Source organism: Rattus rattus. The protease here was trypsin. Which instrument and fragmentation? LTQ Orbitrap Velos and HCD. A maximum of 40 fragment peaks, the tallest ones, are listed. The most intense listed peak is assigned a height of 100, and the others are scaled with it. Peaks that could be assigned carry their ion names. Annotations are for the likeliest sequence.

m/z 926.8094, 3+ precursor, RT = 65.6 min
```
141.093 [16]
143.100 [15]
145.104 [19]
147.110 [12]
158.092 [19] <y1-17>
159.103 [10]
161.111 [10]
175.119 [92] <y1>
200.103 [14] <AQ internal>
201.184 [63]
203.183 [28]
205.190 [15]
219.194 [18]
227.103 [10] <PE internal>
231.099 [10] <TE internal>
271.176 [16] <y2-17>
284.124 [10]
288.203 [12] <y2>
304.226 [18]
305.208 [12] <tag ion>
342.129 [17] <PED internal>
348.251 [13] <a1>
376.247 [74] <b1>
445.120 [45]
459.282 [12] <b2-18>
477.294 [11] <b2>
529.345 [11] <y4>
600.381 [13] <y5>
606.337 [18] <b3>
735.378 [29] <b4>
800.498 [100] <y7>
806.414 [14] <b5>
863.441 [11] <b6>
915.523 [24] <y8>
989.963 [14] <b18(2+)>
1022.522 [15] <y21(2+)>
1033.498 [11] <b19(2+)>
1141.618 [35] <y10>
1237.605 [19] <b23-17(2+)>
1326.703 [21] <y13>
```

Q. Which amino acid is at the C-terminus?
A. R (arginine).

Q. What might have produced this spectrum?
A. [+304.2054]-ATEEAGTSSTGRGGAPEDSLAQLLR
How sure: secure, 99%
Also possible: n/a

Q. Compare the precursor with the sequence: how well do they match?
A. The error is -1.2 ppm, given a calculated m/z of 926.8106.